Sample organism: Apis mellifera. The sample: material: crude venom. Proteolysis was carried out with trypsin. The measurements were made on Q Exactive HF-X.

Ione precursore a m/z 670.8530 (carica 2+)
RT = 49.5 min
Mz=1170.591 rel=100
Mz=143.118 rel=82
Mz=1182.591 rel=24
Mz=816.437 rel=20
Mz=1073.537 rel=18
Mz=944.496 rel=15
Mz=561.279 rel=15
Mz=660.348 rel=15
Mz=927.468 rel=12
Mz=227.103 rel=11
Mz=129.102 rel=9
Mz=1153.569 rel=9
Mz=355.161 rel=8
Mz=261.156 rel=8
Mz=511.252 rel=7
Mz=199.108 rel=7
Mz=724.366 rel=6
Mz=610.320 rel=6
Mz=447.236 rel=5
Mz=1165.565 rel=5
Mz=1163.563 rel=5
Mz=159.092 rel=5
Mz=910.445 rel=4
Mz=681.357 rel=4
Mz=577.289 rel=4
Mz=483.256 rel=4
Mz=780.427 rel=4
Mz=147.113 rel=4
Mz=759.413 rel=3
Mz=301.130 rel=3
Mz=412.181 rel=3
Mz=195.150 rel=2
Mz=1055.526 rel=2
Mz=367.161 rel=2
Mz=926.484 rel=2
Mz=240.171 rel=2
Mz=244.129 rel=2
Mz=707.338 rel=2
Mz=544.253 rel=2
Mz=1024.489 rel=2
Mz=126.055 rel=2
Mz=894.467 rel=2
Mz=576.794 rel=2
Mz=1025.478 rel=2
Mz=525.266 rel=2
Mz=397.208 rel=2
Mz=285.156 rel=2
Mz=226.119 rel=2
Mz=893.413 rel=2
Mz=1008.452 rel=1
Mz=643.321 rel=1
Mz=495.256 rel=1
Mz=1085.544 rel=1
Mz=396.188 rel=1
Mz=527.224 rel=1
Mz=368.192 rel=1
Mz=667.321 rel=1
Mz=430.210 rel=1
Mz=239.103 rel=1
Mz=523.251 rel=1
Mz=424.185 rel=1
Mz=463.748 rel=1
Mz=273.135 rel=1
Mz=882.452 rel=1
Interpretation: [Carbamidomethyl]-IPEQGVVNWNK
Match probability: 90%
Elemental formula: C60H93N17O18
Calculated mass: 1339.6884 Da
Precursor mass error: +2.2 ppm
Explained intensity: 83%
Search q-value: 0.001
Observed mass: 1339.691 Da
Residues the ladder does not order: none
Interpreted peaks: y1-H2O = 129.10, a1 = 143.12, y1 = 147.11, Imm-W = 159.09, PE-CO internal = 199.11, PE internal = 227.10, a2 = 240.17, y2-NH3 = 244.13, y2 = 261.16, NW-CO internal = 273.14, QGV internal = 285.16, NW internal = 301.13, PEQ internal = 355.16, b3 = 397.21, PEQG internal = 412.18, y3-NH3 = 430.21, y3 = 447.24, PEQGV internal = 511.25, b4 = 525.27, y4-NH3 = 544.25, y4 = 561.28, y10-H2O^2 = 576.79, y10-NH3^2 = 577.29, PEQGVV internal = 610.32, y5-NH3 = 643.32, y5 = 660.35, b6 = 681.36, y6 = 759.41, b7 = 780.43, y7 = 816.44, b8 = 894.47, y8-NH3 = 927.47, y8 = 944.50, y9-H2O = 1055.53, y9 = 1073.54, y10-NH3 = 1153.57, y10 = 1170.59